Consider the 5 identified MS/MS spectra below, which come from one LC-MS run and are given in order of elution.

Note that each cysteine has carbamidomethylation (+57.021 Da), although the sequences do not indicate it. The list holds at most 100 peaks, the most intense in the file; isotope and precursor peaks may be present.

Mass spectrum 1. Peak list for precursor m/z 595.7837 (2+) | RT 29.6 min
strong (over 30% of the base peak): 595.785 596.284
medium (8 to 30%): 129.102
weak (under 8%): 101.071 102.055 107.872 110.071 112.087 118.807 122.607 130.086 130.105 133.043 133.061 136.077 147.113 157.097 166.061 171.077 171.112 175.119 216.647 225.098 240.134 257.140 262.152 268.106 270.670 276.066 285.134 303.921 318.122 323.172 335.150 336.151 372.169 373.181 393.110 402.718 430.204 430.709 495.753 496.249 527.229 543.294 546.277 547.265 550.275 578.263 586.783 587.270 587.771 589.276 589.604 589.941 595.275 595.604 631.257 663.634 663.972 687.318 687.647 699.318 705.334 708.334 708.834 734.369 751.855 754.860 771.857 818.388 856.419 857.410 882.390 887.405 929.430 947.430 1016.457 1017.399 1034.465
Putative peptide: RSEGLPSECR
How sure: 0.99
Molecular formula: C46H79N17O18S
Intensity explained: 72%
Backbone bonds with an ion: 7 of 9
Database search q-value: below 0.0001
Protein: Homeodomain-only protein (Hopx, Q8R1H0)
Protein's organism: Mus musculus
Stretches of unproven order: P6-E8
Annotated peaks: 595.785 = precursor^2, 596.284 = precursor^2 isotope, 587.270 = precursor-NH3^2, 335.150 = y2, 175.119 = y1, 856.419 = b8, 587.771 = precursor-NH3^2 isotope, 586.783 = precursor-H2O^2, 430.204 = b4, 102.055 = immonium E, 543.294 = b5, 1034.465 = y9, 373.181 = b3, 818.388 = y7, 929.430 = y8-H2O, 1016.457 = b9, 318.122 = y2-NH3, 133.043 = immonium C(cam), 947.430 = y8, 631.257 = y5-NH3, 112.087 = immonium R-NH3, 336.151 = y2 isotope

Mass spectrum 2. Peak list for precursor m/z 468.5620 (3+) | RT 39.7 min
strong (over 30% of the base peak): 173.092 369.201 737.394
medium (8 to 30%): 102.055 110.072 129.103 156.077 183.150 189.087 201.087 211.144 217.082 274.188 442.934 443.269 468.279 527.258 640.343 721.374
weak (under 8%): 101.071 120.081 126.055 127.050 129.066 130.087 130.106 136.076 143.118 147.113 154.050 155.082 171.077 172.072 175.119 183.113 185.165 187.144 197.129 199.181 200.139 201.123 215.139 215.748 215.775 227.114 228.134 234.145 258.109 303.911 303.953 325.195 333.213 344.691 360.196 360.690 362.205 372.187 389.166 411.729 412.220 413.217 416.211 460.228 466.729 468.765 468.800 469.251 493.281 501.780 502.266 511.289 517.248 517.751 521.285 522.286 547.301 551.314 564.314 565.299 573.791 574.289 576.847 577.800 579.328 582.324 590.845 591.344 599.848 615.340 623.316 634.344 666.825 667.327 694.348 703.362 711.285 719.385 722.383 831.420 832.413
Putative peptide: GNTQATAHSFDVR
How sure: 0.90
Molecular formula: C58H90N20O21
Intensity explained: 8%
Backbone bonds with an ion: 6 of 12
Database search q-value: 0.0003
Protein: Protein odr-4 homolog (Odr4, Q4PJX1)
Protein's organism: Mus musculus
Stretches of unproven order: G1-N2, T3-A5, A7-H8, S9-D11
Annotated peaks: 110.072 = immonium H, 274.188 = y2, 175.119 = y1, 101.071 = immonium Q, 623.316 = y5, 372.187 = y3-NH3, 416.211 = y7^2, 120.081 = immonium F, 466.729 = y8^2, 172.072 = b2, 831.420 = y7
Likely co-fragmented peptide: AEPLNSVAH, charge 2, m/z 469.24; its peaks: 156.077 = y1, 201.087 = b2, 227.114 = y2, 413.217 = y4, 527.258 = y5, 640.343 = y6, 737.394 = y7

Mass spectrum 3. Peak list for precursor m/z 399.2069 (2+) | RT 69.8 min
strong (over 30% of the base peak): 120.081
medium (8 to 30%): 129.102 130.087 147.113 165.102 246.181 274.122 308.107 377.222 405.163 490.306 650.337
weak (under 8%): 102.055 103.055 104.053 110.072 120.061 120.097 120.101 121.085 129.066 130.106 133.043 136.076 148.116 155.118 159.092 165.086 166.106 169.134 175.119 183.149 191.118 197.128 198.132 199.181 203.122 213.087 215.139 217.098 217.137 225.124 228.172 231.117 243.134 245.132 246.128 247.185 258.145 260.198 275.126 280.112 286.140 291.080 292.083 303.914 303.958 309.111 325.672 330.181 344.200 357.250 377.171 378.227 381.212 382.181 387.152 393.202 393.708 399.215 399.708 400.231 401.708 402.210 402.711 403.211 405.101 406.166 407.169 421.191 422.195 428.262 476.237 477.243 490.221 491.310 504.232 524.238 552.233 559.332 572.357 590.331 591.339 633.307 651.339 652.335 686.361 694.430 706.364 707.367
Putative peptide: VPPVPSDS
How sure: 0.90
Molecular formula: C35H56N8O13
Intensity explained: 15%
Backbone bonds with an ion: 4 of 7
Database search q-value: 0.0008
Protein: Interleukin-21 (Il21, E9PX58)
Protein's organism: Mus musculus
Stretches of unproven order: V1-P2, S6-S8
Annotated peaks: 490.306 = b5, 405.163 = y4, 308.107 = y3, 491.310 = b5 isotope, 504.232 = y5, 406.166 = y4 isotope, 197.128 = b2, 309.111 = y3 isotope, 169.134 = a2, 387.152 = y4-H2O, 407.169 = y4 2nd isotope, 559.332 = b6-H2O

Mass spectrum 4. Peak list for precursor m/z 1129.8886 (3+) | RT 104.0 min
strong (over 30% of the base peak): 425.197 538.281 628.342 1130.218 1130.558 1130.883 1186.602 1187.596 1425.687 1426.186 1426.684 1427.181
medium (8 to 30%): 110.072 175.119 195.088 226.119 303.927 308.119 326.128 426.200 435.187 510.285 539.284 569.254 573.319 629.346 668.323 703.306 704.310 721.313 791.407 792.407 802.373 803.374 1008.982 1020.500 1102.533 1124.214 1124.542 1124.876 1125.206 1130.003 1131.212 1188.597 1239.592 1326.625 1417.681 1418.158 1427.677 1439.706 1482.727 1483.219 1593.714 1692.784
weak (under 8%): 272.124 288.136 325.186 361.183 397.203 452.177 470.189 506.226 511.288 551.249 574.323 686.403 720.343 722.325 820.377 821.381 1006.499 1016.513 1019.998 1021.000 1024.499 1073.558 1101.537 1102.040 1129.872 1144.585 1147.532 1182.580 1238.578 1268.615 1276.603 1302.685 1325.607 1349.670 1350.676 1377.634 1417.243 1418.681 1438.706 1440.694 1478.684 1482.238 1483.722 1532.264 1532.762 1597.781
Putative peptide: HGMVIPSMYNNLGLFINHYPNGVVTVNCAR
How sure: 0.99
Molecular formula: C150H231N43O41S3
Intensity explained: 53%
Backbone bonds with an ion: 8 of 29
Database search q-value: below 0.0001
Protein: Periostin (Postn, Q62009)
Protein's organism: Mus musculus
Stretches of unproven order: H1-G2, P6-H18, P20-V24, T25-A29
Annotated peaks: 538.281 = b5, 1426.186 = y25^2 isotope, 1426.684 = y25^2 2nd isotope, 425.197 = b4, 1186.602 = y11, 1425.687 = y25^2, 1427.181 = y25^2 3rd isotope, 1187.596 = y11 isotope, 539.284 = b5 isotope, 195.088 = b2, 110.072 = immonium H, 802.373 = y7-NH3, 326.128 = b3, 510.285 = a5, 703.306 = y6-NH3, 1124.876 = precursor-NH3^3 2nd isotope, 803.374 = y7-NH3 isotope, 1124.214 = precursor-NH3^3, 1482.727 = y26^2 isotope, 1124.542 = precursor-NH3^3 isotope, 1188.597 = y11 2nd isotope, 1020.500 = b18^2 isotope, 175.119 = y1, 1102.533 = b19^2 2nd isotope, 1125.206 = precursor-NH3^3 3rd isotope, 704.310 = y6-NH3 isotope, 1483.219 = y26^2 2nd isotope, 308.119 = b3-H2O, 426.200 = b4 isotope, 397.203 = a4, 1483.722 = y26^2 3rd isotope, 1101.537 = b19^2, 1350.676 = y12 isotope, 1349.670 = y12, 1482.238 = y26^2, 1102.040 = b19^2 isotope, 288.136 = internal GMV, 1276.603 = b23-NH3^2, 1019.998 = b18^2, 1021.000 = b18^2 2nd isotope, 720.343 = y6, 511.288 = a5 isotope

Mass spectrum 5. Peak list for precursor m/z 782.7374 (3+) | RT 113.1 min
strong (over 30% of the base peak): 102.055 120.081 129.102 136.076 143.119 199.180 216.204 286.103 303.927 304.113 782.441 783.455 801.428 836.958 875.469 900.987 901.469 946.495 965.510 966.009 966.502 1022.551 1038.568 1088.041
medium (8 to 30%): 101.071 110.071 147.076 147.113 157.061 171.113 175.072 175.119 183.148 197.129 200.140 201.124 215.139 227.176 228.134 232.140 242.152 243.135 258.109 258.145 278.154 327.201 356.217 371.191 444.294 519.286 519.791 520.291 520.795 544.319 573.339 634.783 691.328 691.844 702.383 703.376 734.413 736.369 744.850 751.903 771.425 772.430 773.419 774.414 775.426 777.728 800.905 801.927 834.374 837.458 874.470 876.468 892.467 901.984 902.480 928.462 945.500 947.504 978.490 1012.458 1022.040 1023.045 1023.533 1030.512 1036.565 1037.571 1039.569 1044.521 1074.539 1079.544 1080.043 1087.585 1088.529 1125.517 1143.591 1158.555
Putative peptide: SSEIEQAVQSLDRNGIDLLMK
How sure: 0.99
Molecular formula: C98H168N28O36S
Intensity explained: 25%
Backbone bonds with an ion: 9 of 20
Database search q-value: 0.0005
Protein: Actin-related protein 2/3 complex subunit 5-like protein (Arpc5l, Q9D898)
Protein's organism: Mus musculus
Stretches of unproven order: A7-V8, Q9-L18
Annotated peaks: 966.009 = y17^2 isotope, 965.510 = y17^2, 129.102 = y1-H2O, 304.113 = b3, 966.502 = y17^2 2nd isotope, 900.987 = y16^2, 286.103 = b3-H2O, 102.055 = immonium E, 836.958 = y15^2, 837.458 = y15^2 isotope, 892.467 = y16-NH3^2, 147.113 = y1, 751.903 = y13^2, 101.071 = immonium Q, 772.430 = y7-NH3, 157.061 = b2-H2O, 147.076 = a2, 175.072 = b2, 278.154 = y2, 978.490 = b18^2, 371.191 = internal IEQ

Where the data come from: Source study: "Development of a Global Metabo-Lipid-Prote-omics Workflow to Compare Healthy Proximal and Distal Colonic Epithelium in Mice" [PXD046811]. The material is from Mus musculus. Conditions of this sample: genotype: wild type; health: healthy. Digested with trypsin. Instrument: Q Exactive HF-X, HCD.